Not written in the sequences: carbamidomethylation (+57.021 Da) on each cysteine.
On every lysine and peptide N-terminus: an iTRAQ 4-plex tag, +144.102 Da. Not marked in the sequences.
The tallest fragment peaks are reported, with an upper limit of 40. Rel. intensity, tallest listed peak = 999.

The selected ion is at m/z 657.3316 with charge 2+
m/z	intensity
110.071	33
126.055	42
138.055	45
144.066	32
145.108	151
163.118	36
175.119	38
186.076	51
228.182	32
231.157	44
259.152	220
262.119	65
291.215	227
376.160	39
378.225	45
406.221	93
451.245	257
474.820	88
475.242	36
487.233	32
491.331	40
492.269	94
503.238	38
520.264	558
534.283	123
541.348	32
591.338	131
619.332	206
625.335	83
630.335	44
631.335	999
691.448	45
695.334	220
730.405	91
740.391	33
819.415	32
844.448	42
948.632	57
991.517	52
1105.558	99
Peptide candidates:
1) NFNVPM(+15.99)CK - 99%
Formula: C51[13C]6H92N14[15N]2O15S2 | Calculated monoisotopic mass: 1312.6511 Da | Error: -1.9 ppm | Explained intensity: 81% | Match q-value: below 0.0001 | Order not fixed by the main ion series: P5-M6
Marked peaks:
110.071	33	unassigned
126.055	42	unassigned
138.055	45	unassigned
144.066	32	unassigned
145.108	151	intact tag
163.118	36	unassigned
175.119	38	unassigned
186.076	51	unassigned
228.182	32	unassigned
231.157	44	a1
259.152	220	b1
262.119	65	internal FN
291.215	227	y1
376.160	39	unassigned
378.225	45	a2
406.221	93	b2
451.245	257	y2
474.820	88	unassigned
475.242	36	unassigned
487.233	32	unassigned
491.331	40	unassigned
492.269	94	a3
503.238	38	b3-17
520.264	558	b3
534.283	123	y3-64
541.348	32	unassigned
591.338	131	a4
619.332	206	b4
625.335	83	prec-64^2
630.335	44	unassigned
631.335	999	y4-64
691.448	45	unassigned
695.334	220	y4
730.405	91	y5-64
740.391	33	unassigned
819.415	32	unassigned
844.448	42	y6-64
948.632	57	unassigned
991.517	52	y7-64
1105.558	99	unassigned

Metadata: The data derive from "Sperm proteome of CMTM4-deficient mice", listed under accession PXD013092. Taxonomy: Mus musculus. Experimental condition: material: sperm; itraq mix: Cmtm4 knockout and wild type. Digestion protease: trypsin. MS used: Q Exactive.